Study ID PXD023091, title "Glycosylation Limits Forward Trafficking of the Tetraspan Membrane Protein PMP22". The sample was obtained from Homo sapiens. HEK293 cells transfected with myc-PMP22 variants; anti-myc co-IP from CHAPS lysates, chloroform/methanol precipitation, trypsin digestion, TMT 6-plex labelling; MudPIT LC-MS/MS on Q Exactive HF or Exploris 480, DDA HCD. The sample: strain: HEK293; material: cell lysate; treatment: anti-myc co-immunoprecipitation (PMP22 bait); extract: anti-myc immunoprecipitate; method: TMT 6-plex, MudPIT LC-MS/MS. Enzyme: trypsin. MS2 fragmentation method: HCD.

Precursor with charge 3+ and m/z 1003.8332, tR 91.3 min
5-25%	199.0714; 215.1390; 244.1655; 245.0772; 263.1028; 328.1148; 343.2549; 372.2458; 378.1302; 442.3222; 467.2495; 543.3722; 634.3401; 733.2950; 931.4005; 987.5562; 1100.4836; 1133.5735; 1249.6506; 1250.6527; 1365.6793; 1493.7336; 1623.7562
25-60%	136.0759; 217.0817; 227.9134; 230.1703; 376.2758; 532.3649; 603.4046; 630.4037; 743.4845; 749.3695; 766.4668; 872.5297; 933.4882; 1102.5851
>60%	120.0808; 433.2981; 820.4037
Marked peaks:
120.08 → imm(F)
136.08 → imm(Y)
199.07 → int. DT-H2O
217.08 → int. DT
230.17 → cleaved tag
245.08 → int. ED
263.10 → int. DF
343.25 → b1
376.28 → y1
378.13 → int. DDF
433.30 → y2
442.32 → b2
532.36 → y3
543.37 → b3
603.40 → y4
630.40 → b4
743.48 → b5
766.47 → y5
872.53 → b6
987.56 → b7
1102.59 → b8
1249.65 → b9
1250.65 → b9 isotope
1493.73 → b11
ID: [TMT6plex]-LVTSLEDDFDEELDTEYYAVGK[TMT6plex] [0.99]
Modifications: a TMT 6/10/11-plex tag on the N-terminus and a TMT 6/10/11-plex tag on K22
Elemental formula: C129[13C]8H207N25[15N]2O48
Error: -0.6 ppm
Intensity explained: 69%
Bond coverage: 15 of 21
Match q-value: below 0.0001
Protein match: Transport and Golgi organization protein 1 homolog (MIA3, Q5JRA6)
Observed mass: 3008.478 Da
Order not shown by the fragments: D10-E11, E12-Y17